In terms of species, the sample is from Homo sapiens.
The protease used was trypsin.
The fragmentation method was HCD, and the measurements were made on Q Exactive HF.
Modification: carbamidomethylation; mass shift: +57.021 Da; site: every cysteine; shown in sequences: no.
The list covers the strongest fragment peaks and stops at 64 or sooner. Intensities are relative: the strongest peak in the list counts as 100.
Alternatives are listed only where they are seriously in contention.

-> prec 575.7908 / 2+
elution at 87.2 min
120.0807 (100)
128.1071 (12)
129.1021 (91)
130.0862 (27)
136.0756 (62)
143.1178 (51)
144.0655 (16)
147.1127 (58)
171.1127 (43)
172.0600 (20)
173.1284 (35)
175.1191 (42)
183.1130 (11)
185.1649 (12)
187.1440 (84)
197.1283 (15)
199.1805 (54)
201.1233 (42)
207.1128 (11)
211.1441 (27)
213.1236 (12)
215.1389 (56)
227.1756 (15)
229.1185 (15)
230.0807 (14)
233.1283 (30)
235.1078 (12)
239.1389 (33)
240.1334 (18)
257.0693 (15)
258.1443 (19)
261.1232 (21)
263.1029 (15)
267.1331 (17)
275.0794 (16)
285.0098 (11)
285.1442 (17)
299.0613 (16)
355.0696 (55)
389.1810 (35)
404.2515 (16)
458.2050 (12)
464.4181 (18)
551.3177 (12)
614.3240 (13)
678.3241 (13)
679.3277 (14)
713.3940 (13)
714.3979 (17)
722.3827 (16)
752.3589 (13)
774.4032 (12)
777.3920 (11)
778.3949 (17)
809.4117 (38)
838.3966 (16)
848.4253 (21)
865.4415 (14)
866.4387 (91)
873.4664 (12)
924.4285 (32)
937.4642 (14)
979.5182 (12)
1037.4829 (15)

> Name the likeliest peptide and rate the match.
(+42.01)-ELGSGNFGTVK
ID confidence: 85%
Close rivals: none found

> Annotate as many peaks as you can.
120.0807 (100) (Imm-F)
128.1071 (12) (?)
129.1021 (91) (y1-H2O)
130.0862 (27) (y1-NH3)
136.0756 (62) (?)
143.1178 (51) (?)
144.0655 (16) (a1)
147.1127 (58) (y1)
171.1127 (43) (?)
172.0600 (20) (b1)
173.1284 (35) (?)
175.1191 (42) (?)
183.1130 (11) (?)
185.1649 (12) (?)
187.1440 (84) (?)
197.1283 (15) (?)
199.1805 (54) (?)
201.1233 (42) (?)
207.1128 (11) (?)
211.1441 (27) (?)
213.1236 (12) (?)
215.1389 (56) (?)
227.1756 (15) (?)
229.1185 (15) (?)
230.0807 (14) (?)
233.1283 (30) (?)
235.1078 (12) (?)
239.1389 (33) (?)
240.1334 (18) (internal-LGS-H2O)
257.0693 (15) (?)
258.1443 (19) (internal-LGS)
261.1232 (21) (?)
263.1029 (15) (?)
267.1331 (17) (b2-H2O)
275.0794 (16) (?)
285.0098 (11) (?)
285.1442 (17) (b2)
299.0613 (16) (?)
355.0696 (55) (?)
389.1810 (35) (?)
404.2515 (16) (y4)
458.2050 (12) (?)
464.4181 (18) (?)
551.3177 (12) (y5)
614.3240 (13) (?)
678.3241 (13) (?)
679.3277 (14) (?)
713.3940 (13) (?)
714.3979 (17) (?)
722.3827 (16) (y7)
752.3589 (13) (?)
774.4032 (12) (?)
777.3920 (11) (?)
778.3949 (17) (?)
809.4117 (38) (y8)
838.3966 (16) (?)
848.4253 (21) (y9-H2O)
865.4415 (14) (?)
866.4387 (91) (y9)
873.4664 (12) (?)
924.4285 (32) (?)
937.4642 (14) (?)
979.5182 (12) (y10)
1037.4829 (15) (?)

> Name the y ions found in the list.
y1, y4, y5, y7, y8, y9 and y10.

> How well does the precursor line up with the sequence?
Since the calculated m/z is 575.7906, the error works out to +0.4 ppm.

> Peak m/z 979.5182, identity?
The peak at m/z 979.5182 belongs to y10, i.e. the last 10 residues (LGSGNFGTVK), charge 1+.

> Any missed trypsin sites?
Missed cleavages: none.